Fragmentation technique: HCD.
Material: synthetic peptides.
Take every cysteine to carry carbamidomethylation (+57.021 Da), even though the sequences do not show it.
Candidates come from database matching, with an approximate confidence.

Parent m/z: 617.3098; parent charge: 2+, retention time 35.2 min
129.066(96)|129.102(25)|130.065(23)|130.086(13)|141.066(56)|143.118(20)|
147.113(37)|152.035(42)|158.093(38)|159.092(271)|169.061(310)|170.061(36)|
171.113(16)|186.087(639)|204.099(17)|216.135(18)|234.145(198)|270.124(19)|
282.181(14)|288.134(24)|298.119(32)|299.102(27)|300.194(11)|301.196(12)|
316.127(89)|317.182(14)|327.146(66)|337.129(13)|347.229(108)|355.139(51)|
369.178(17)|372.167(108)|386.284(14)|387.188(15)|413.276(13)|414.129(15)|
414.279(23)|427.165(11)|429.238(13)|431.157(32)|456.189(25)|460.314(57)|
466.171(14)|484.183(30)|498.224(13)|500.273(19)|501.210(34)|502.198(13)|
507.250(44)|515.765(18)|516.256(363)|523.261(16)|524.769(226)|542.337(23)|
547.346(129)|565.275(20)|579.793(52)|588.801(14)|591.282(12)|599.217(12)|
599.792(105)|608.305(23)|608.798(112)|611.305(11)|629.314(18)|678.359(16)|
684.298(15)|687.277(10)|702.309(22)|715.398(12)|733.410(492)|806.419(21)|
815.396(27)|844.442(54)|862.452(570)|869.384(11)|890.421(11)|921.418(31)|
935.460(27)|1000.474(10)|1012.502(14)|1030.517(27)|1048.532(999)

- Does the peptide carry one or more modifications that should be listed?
  No, nothing to report.

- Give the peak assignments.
  m/z 147.113: y1
m/z 234.145: y2
m/z 347.229: y3
m/z 460.314: y4
m/z 547.346: y5
m/z 733.410: y7
m/z 862.452: y8
m/z 1048.532: y9
m/z 524.769: y9++
m/z 588.801: y10++
m/z 186.087: b2
m/z 372.167: b3
m/z 501.210: b4
m/z 687.277: b6
m/z 1000.474: b9
m/z 129.102: y1-H2O
m/z 130.086: y1-NH3
m/z 216.135: y2-H2O
m/z 715.398: y7-H2O
m/z 844.442: y8-H2O
m/z 1030.517: y9-H2O
m/z 515.765: y9-H2O++
m/z 516.256: y9-NH3++
m/z 579.793: y10-H2O++
m/z 169.061: b2-NH3
m/z 355.139: b3-NH3
m/z 484.183: b4-NH3
m/z 869.384: b8-H2O
m/z 158.093: a2
m/z 608.305: precursor-H2O++
m/z 608.798: precursor-NH3++
m/z 288.134: internal-WE-CO
m/z 298.119: internal-WE-H2O
m/z 316.127: internal-WE
m/z 387.188: internal-DASL
m/z 431.157: internal-WED
m/z 159.092: imm. W

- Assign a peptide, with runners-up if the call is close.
  GQWEDASLLSK
Posterior probability: 99%

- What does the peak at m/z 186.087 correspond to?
  The ion observed at m/z 186.087 is b2. It represents the first 2 residues (GQ), charge 1+.